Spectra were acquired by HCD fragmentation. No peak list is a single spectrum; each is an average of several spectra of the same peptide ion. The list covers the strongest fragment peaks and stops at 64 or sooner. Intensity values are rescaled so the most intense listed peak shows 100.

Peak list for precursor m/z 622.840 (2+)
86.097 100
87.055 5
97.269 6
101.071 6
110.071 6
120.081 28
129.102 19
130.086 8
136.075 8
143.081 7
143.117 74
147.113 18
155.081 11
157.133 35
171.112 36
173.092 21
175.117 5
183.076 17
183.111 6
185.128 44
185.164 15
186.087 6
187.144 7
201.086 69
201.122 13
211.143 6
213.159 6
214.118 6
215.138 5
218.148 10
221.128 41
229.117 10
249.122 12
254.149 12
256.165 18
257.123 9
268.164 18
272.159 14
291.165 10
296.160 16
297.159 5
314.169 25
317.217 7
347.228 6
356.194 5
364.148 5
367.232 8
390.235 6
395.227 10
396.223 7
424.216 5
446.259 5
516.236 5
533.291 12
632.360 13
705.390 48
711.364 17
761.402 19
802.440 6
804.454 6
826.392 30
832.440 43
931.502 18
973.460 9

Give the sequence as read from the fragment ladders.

The 2+ precursor at m/z 622.840 corresponds to a neutral mass of 1243.665 Da.

With water plus a proton (19.018) as the starting point, the y ladder from the C-terminus reads:
y1 147.113: +128.095 = K
y2 218.148: +71.035 = A
y3 317.217: +99.069 = V
y4 446.259: +129.042 = E
y5 533.291: +87.032 = S
y6 632.360: +99.069 = V
y7 761.402: +129.042 = E
y8 832.440: +71.038 = A
y9 931.502: +99.062 = V
The whole peptide (MH+) lies 313.17 above the last y ion, matching a gap, not read here

The b ladder begins at 1.007 (a proton) and is read from the N-terminus:
b2 201.086: +200.079 = a gap that could be A + E, or C + P
b3 314.169: +113.083 = L/I

What the steps support is (200.079 Da)LVAEVSEVAK; they leave the rest open. Leu and Ile weigh the same, so both are written L.

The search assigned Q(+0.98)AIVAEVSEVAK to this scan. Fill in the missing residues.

Gap 200.079 -> Q(+0.98)A (200.080)
Total: 1243.666 Da calculated, 1243.665 Da from the precursor.

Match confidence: 99%
Fragment assignments:
ion	m/z
y1+	147.11
y2+	218.15
y3+	317.22
y4+	446.26
y5+	533.29
y6+	632.36
y7+	761.40
y8+	832.44
y9+	931.50
b2+	201.09
b3+	314.17
y1-H2O+	129.10
y1-NH3+	130.09
y2-NH3+	201.12
b2-H2O+	183.08
b3-H2O+	296.16
b4-H2O+	395.23
a2+	173.09
immonium L/I	86.10
b3-H2O+ isotope	297.16